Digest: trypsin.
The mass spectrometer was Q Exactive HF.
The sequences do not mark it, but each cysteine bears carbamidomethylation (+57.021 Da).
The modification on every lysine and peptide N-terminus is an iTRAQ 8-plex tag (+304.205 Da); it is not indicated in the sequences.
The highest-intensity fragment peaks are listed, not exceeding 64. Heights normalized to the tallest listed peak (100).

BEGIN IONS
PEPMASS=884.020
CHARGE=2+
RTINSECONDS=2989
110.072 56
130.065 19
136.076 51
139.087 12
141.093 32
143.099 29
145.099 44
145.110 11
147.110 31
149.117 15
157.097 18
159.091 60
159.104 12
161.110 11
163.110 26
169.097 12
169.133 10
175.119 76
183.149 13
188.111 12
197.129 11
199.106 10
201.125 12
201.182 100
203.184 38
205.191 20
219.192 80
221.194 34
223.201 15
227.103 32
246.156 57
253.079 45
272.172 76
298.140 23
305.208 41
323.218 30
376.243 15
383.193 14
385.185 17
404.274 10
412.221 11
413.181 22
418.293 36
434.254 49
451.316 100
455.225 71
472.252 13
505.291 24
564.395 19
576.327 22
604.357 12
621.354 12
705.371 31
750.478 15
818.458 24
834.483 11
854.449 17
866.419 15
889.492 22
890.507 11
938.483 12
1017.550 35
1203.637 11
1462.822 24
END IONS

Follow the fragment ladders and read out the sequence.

Taking the precursor at m/z 884.020 with its charge of 2+, we get a neutral mass of 1766.025 Da.

y ladder, read from the C-terminal end, beginning with water plus a proton (19.018):
y1 451.316: +432.298 = K(+304.21)
y2 564.395: +113.079 = L/I
y3 750.478: +186.083 = W
Last y -> MH+ (whole peptide): 1016.55 = residues left unassigned

Start at 1.007 (a proton) and follow the b series from the N-terminus:
b1 434.254: +433.247 = E with the terminal +304.21
b2 505.291: +71.037 = A
b3 576.327: +71.036 = A
b4 705.371: +129.044 = E
b5 818.458: +113.087 = L/I
b6 889.492: +71.034 = A
b7 1017.550: +128.058 = Q
b8 1203.637: +186.087 = W
Remainder from the last b ion to MH+ minus water: 545.39 = perhaps K(+304.21) + L/I (order unknown)

Sequence matched: EAAELAQWIK (theoretical mass 1766.019 Da). The ladders do not distinguish L from I.

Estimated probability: 0.99
Peak annotations: 451.316 -> y1; 564.395 -> y2; 750.478 -> y3; 434.254 -> b1; 505.291 -> b2; 576.327 -> b3; 705.371 -> b4; 818.458 -> b5; 889.492 -> b6; 1017.550 -> b7; 1203.637 -> b8; 159.091 -> imm(W)